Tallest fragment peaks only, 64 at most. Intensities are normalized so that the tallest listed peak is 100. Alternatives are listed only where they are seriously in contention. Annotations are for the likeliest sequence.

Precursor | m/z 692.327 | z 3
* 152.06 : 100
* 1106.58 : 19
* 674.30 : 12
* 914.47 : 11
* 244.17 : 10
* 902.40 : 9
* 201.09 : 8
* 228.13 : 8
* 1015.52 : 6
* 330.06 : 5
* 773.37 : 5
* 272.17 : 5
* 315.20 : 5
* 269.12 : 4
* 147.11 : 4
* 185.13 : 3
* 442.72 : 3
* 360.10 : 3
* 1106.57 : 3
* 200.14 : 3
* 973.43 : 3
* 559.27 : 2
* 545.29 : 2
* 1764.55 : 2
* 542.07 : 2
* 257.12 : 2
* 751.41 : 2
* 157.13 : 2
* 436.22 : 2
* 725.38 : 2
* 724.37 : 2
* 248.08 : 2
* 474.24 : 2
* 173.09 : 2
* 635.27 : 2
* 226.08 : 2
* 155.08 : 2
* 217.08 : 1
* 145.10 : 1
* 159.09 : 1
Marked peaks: {"y1": 147.11, "a2": 157.13, "b2": 185.13, "y2": 244.17, "y3": 315.20, "internal-DED": 360.10, "y5": 559.27, "y6": 674.30, "y7": 773.37}
Ranked matches:
* LAEESVTATAEAEVDEDAPK | 0.90
Mods: none | Elemental formula: C86H139N21O38 | Calculated mass: 2073.9590 Da | Share of listed intensity explained: 18% | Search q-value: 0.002 | Protein match: Nucleolar protein 56 (nol-56, Q21276) | Protein's organism: Caenorhabditis elegans

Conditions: Biological source: Caenorhabditis elegans. Sample conditions: material: whole worm lysate, RNA bait pulldown; time: gravid adult; medium: NGM plates with E. coli HB101. Proteins were cut into peptides with trypsin. The mass spectrometer was Q Exactive. Multiply charged fragments may be listed at their singly charged m/z, since the data were charge-deconvoluted.